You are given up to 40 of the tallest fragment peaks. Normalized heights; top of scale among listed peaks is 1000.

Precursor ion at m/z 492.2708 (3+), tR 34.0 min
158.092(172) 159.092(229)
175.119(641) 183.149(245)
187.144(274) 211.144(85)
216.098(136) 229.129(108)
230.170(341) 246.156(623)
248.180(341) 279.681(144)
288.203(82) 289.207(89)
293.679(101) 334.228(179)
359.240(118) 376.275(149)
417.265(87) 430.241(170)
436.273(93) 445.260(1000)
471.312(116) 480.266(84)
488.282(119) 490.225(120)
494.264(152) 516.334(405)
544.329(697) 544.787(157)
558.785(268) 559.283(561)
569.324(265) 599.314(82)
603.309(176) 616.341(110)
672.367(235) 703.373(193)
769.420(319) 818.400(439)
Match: (tmt)-RAEWSQELAR (prob. 99%)
Mods: a TMT 6/10/11-plex tag on the N-terminus; Calculated mass: 1473.7891 Da; Matched intensity: 36%; Cleavages seen: 7 of 9; Measured neutral mass: 1473.791 Da; Order not fixed by the main ion series: R1-E3
Annotated peaks: y1+ at 175.12 | y2+ at 246.16 | y3+ at 359.24 | y4+ at 488.28 | y5+ at 616.34 | y6+ at 703.37 | b3++ at 293.68 | b6++ at 494.26 | b7++ at 558.79 | y1-NH3+ at 158.09 | y2-NH3+ at 229.13 | y5-NH3+ at 599.31 | b3-NH3+ at 569.32 | imm W at 159.09 | tag ion at 230.17

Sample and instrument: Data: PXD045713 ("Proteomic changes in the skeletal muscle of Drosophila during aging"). The sample comes from Drosophila melanogaster. The sample: run type: fraction series; strain: w1118; material: thorax (skeletal muscle), male; mixed conditions: age 1 week and 8 weeks; fraction: 12. The enzyme used for digestion was trypsin. Recorded with HCD fragmentation (instrument: Orbitrap Fusion).